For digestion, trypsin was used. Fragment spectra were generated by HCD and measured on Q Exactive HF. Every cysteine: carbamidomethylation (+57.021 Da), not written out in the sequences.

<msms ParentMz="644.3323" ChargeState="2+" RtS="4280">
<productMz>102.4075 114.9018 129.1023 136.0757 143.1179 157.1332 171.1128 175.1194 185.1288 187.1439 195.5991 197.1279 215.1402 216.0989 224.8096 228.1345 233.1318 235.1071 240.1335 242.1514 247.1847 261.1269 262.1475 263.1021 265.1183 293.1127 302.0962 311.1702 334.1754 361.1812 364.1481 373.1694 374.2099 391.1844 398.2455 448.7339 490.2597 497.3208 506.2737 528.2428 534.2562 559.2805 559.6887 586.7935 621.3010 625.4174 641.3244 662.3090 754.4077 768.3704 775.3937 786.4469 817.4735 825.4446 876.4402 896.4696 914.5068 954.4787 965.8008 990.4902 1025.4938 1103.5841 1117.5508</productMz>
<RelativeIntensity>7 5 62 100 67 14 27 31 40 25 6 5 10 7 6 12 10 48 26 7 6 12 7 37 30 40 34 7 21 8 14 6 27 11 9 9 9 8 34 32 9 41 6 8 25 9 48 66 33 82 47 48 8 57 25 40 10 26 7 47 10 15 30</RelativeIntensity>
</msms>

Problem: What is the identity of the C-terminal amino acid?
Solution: The residue is lysine (K).

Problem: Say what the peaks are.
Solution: 129.1023 y1-H2O+, 136.0757 Y immonium, 143.1179 a2+, 171.1128 b2+, 334.1754 b3+, 364.1481 int. YEA, 373.1694 y3-H2O+, 391.1844 y3+, 528.2428 y4+, 534.2562 b5+, 559.2805 y9++, 641.3244 y5+, 754.4077 y6+, 825.4446 y7+, 954.4787 y8+, 1117.5508 y9+

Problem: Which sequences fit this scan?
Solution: GIYEAILHEDK (confidence 0.99)
Likely also present: LAINTLGDVESR (2+, m/z 644.35): 175.1194 y1+, 185.1288 b2+, 490.2597 y4+, 662.3090 y6+, 775.3937 y7+, 876.4402 y8+, 990.4902 y9+